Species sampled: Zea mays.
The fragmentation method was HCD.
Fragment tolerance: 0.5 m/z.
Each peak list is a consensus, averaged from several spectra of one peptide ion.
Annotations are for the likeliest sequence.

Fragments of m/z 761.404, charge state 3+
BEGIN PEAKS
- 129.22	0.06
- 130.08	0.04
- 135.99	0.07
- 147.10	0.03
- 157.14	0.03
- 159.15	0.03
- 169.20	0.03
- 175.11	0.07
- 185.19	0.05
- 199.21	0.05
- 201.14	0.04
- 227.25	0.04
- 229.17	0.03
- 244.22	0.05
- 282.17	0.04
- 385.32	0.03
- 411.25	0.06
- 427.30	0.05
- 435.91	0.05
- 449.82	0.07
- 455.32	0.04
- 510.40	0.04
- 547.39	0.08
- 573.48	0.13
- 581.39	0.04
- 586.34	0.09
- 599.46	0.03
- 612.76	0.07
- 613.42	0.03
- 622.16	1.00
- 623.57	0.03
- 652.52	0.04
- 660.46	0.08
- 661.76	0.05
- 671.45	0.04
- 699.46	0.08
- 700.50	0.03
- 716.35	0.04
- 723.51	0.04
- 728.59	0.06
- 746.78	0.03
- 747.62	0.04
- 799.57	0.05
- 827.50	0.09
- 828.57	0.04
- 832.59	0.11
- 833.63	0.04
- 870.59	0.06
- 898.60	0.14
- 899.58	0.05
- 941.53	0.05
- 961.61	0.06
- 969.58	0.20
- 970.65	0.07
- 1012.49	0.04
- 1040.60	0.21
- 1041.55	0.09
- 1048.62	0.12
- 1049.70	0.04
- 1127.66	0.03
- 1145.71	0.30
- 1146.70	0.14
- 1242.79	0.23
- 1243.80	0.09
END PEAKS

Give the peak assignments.
175.11 y1; 547.39 y5; 660.46 y6; 832.59 y8; 961.61 y9; 1048.62 y10; 1145.71 y11; 573.48 y11++; 1242.79 y12; 622.16 y12++; 455.32 b4; 586.34 b5; 699.46 b6; 827.50 b7; 898.60 b8; 449.82 b8++; 969.58 b9; 1040.60 b10; 157.14 y1-H2O; 1127.66 y11-H2O; 427.30 a4; 671.45 a6; 941.53 a9; 700.50 b6 iso1; 828.57 b7 iso1; 833.63 y8 iso1; 899.58 b8 iso1; 970.65 b9 iso1; 1041.55 b10 iso1; 1049.70 y10 iso1; 1146.70 y11 iso1; 1243.80 y12 iso1

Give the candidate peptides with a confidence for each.
VFAHMLQAAAPPSEATITSLAR (0.99)

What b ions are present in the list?
b4, b5, b6, b7, b8, b9 and b10.

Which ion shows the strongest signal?
The annotation at m/z 622.16 is y12++, which stands for the last 12 residues (PPSEATITSLAR), charge 2+.

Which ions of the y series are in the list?
y1, y5, y6, y8, y9, y10, y11 and y12.